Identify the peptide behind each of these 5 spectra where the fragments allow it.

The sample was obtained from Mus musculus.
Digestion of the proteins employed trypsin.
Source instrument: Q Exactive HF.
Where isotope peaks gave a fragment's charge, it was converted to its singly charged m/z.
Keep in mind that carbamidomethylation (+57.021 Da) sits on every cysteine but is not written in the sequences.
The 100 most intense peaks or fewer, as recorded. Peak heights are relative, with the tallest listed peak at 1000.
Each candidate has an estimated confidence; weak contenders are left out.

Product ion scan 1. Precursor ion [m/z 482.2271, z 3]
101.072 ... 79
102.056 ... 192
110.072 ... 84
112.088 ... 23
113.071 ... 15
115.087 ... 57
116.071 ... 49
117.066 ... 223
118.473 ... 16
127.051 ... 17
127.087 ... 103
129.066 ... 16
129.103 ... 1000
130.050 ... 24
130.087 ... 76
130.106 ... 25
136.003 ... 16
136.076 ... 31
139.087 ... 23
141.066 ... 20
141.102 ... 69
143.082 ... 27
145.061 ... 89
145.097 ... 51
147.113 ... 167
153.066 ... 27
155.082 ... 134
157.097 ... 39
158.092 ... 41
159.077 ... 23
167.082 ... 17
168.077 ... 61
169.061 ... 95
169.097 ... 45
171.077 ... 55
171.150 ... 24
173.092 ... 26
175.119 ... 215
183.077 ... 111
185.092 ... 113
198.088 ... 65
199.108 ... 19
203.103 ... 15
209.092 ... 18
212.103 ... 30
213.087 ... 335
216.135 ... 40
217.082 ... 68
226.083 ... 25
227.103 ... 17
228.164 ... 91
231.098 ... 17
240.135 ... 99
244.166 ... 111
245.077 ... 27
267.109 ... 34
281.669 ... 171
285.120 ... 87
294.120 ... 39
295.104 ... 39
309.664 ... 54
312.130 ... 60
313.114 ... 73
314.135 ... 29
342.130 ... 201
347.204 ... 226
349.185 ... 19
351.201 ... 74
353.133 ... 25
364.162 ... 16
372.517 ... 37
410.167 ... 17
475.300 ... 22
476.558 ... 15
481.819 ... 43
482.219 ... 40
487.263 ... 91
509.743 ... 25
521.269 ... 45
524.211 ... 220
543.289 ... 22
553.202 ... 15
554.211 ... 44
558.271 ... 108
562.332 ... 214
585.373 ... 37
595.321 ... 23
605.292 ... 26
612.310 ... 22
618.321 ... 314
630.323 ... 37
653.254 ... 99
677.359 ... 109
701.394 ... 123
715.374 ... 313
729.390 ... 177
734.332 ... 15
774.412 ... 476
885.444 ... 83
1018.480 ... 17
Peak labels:
  175.119 y1
  347.204 y3
  475.300 y4
  562.332 y5
  281.669 y5²⁺
  677.359 y6
  774.412 y7
  1018.480 y9
  509.743 y9²⁺
  558.271 y10²⁺
  885.444 y8-H2O
  168.077 b2-H2O
  169.061 b2-NH3
  226.083 b3-NH3
  312.130 b4-H2O
  313.114 b4-NH3
  410.167 b5-NH3
  524.211 b6-H2O
  653.254 b7-H2O
  101.072 a1
  158.092 a2
  342.130 int. PDE
  554.211 int. PDEPD
  102.056 immonium E
  112.088 immonium R-NH3
Call: QGGSPDEPDSKATR
Reliability: 0.99
Other contenders: none close
PTMs: none | Calculated mass: 1443.6590 Da | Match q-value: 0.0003 | From protein: A-kinase anchor protein 8-like (Akap8l, Q9R0L7) | Organism: Mus musculus

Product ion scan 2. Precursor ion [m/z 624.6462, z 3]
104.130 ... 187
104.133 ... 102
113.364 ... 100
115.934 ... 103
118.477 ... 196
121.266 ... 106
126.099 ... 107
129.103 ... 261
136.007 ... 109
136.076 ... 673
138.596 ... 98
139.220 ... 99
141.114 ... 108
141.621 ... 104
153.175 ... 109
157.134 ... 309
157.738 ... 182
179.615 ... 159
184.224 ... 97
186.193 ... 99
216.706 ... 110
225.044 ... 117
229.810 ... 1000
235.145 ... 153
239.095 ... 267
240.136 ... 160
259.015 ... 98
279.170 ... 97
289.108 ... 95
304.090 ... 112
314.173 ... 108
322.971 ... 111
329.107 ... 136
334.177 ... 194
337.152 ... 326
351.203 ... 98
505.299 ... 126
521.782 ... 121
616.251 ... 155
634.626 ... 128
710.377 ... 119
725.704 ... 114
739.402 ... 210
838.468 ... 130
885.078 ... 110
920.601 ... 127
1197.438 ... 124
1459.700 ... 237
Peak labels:
  505.299 y4
  739.402 y6
  838.468 y7
  1459.700 y12
  314.173 b3
  129.103 y1-H2O
  157.134 a2
  334.177 int. VYA
  136.076 immonium Y
Call: IAEVCCTSIVYATEKK
Reliability: 0.45
Other contenders: LAEVCCTSIVYATEKK (prob. 0.45)

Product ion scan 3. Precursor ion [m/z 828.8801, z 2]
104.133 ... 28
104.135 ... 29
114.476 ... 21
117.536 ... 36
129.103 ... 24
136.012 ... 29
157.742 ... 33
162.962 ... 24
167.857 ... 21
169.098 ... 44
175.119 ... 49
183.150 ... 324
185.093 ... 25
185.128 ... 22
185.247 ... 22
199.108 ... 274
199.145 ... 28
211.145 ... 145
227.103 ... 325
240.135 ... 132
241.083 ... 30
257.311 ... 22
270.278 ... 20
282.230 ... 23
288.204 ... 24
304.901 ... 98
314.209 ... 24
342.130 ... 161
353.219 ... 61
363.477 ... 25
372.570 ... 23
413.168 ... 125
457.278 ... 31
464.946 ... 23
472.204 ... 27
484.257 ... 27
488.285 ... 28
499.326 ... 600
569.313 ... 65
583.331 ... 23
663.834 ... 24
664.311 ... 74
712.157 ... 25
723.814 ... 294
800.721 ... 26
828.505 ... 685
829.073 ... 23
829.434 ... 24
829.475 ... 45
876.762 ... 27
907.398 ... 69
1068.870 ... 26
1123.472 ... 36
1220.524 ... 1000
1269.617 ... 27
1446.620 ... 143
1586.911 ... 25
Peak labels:
  175.119 y1
  288.204 y2
  664.311 y5
  907.398 y7
  1123.472 y9
  1220.524 y10
  1446.620 y12
  723.814 y12²⁺
  211.145 b2
  183.150 a2
  185.093 int. PS
  199.108 int. PE-CO
  227.103 int. PE
Call: PLPEPSEQDCESLR
Reliability: 0.99
Other contenders: none close
PTMs: only the fixed ones | Calculated mass: 1655.7461 Da | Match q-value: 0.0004 | From protein: FLYWCH-type zinc finger-containing protein 1 (Flywch1, Q8CI03) | Organism: Mus musculus

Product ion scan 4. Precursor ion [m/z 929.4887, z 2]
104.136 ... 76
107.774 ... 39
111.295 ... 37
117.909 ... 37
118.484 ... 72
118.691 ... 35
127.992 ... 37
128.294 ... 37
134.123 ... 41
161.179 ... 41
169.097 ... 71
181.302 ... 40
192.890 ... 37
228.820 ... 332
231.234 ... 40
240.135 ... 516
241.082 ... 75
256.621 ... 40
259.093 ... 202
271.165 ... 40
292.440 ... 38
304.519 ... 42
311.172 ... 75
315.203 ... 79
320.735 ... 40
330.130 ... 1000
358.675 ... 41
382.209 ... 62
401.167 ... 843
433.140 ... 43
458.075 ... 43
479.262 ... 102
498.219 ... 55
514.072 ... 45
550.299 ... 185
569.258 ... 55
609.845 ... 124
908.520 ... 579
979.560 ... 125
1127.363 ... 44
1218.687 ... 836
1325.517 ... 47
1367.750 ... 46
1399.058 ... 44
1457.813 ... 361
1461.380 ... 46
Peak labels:
  315.203 y3
  908.520 y9
  979.560 y10
  1218.687 y13
  609.845 y13²⁺
  1457.813 y16
  259.093 b2
  330.130 b3
  401.167 b4
  498.219 b5
  569.258 b6
  241.082 b2-H2O
  169.097 int. AP
  240.135 int. AAP
  311.172 int. AAPA
  479.262 int. PAAPAA
Call: (+42.01)-SEAAPAAPAAAPPAEKAPAK
Reliability: 0.90
Other contenders: none close
PTMs: acetylation on the N-terminus | Calculated mass: 1856.9632 Da | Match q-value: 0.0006 | From protein: Histone H1.2 (H1-2, P15864) | Organism: Mus musculus

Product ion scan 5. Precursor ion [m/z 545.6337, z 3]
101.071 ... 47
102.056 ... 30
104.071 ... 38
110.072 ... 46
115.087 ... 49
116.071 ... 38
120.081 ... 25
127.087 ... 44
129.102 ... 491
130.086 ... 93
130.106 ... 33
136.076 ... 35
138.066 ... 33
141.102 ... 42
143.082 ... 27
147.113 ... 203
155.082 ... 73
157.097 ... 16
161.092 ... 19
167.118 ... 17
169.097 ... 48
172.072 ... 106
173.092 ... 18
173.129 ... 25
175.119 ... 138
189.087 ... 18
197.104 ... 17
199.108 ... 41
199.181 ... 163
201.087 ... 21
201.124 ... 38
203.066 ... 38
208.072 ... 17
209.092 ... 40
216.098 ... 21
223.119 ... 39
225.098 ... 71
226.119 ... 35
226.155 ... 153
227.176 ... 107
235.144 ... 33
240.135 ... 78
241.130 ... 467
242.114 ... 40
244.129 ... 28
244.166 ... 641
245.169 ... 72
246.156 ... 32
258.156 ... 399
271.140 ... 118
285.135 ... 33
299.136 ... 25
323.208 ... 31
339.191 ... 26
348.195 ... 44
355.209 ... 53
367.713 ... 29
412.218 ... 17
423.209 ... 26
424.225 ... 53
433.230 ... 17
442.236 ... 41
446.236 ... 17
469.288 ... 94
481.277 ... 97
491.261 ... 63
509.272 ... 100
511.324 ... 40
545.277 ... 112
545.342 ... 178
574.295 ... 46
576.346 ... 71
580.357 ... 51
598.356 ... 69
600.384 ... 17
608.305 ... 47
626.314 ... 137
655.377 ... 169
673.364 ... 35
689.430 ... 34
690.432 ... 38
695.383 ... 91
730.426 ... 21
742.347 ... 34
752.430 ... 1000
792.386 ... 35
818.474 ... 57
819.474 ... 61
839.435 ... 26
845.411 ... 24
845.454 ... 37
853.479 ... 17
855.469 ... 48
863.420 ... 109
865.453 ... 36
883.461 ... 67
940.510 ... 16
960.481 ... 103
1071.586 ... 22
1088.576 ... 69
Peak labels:
  147.113 y1
  244.166 y2
  511.324 y5
  598.356 y6
  655.377 y7
  752.430 y8
  853.479 y9
  940.510 y10
  258.156 b2
  355.209 b3
  580.357 b5
  695.383 b6
  348.195 b6²⁺
  883.461 b8
  442.236 b8²⁺
  129.102 y1-H2O
  130.086 y1-NH3
  226.155 y2-H2O
  367.713 y8-H2O²⁺
  241.130 b2-NH3
  339.191 b6-H2O²⁺
  865.453 b8-H2O
  433.230 b8-H2O²⁺
  855.469 a8
  127.087 int. PG-CO
  155.082 int. PG
  161.092 int. ST-CO
  189.087 int. ST
  199.108 int. TP
  203.066 int. DS
  242.114 int. PGS
  244.129 int. KD
  299.136 int. PGSG
  323.208 int. PPK
  509.272 int. PGSGPL
  626.314 int. PPKDST
  130.106 y1-H2O+i
  245.169 y2+i
Call: TRPPKDSTPGSGPLPK
Reliability: 0.99
Other contenders: none close
PTMs: none | Calculated mass: 1633.8788 Da | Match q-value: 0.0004 | From protein: Splicing factor, arginine/serine-rich 19 (Scaf1, Q5U4C3) | Organism: Mus musculus